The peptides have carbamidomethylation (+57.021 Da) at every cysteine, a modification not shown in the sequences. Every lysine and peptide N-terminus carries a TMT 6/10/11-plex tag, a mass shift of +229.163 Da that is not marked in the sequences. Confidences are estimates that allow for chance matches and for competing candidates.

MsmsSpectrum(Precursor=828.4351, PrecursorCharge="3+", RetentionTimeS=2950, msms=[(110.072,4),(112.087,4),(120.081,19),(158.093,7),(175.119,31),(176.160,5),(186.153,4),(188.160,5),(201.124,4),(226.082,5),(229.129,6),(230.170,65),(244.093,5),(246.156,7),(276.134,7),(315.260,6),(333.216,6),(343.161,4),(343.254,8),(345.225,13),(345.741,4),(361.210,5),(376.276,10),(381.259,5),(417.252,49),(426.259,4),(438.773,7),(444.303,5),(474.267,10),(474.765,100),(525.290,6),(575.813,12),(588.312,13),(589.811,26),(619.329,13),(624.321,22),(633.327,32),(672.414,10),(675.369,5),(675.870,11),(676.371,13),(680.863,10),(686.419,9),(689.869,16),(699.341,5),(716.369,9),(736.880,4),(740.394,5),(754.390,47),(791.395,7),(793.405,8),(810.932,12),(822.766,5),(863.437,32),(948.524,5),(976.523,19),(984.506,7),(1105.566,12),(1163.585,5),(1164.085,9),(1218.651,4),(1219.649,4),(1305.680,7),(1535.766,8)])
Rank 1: MKDDTESLEIFQNEVAR (confident)
Modified residues: only the fixed ones; Elemental formula: C101[13C]8H177N25[15N]2O36S; Calculated mass: 2482.2779 Da; From protein: Endoplasmic reticulum resident protein 44 (Erp44, Q9D1Q6); Species: Mus musculus; Termini: one end was not made by the enzyme; Order not shown by the fragments: K2-D3
Peak annotations: y1 175.119, y2 246.156, y3 345.225, y4 474.267, y5 588.312, y6 716.369, y7 863.437, y8 976.523, y9 1105.566, y10 1218.651, y11 1305.680, y13 1535.766, b1 361.210, b3(2+) 417.252, b4 948.524, b4(2+) 474.765, b5(2+) 525.290, b6(2+) 589.811, b7(2+) 633.327, b8(2+) 689.869, b9(2+) 754.390, b10(2+) 810.932, y1-17 158.093, y2-17 229.129, y6-17 699.341, b7-18(2+) 624.321, b8-18(2+) 680.863, a1 333.216, parent-17(3+) 822.766, internal-SL 201.124, internal-NE-18 226.082, internal-NE 244.093, internal-FQ 276.134, internal-NEV 343.161, Imm-R-17 112.087, Imm-F 120.081, whole tag 230.170, y10+i 1219.649

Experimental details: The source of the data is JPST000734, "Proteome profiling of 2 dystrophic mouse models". The sample under study is from Mus musculus. Sample conditions: strain: C57BL/6 background; material: tibialis anterior muscle; health: mixed: healthy and Duchenne muscular dystrophy models; multiplexed genotypes: wild type, mdx, mdx52 (3 mice each); fraction: IEF fraction 28. For digestion, trypsin was used. The fragmentation method was HCD, and the measurements were made on Q Exactive.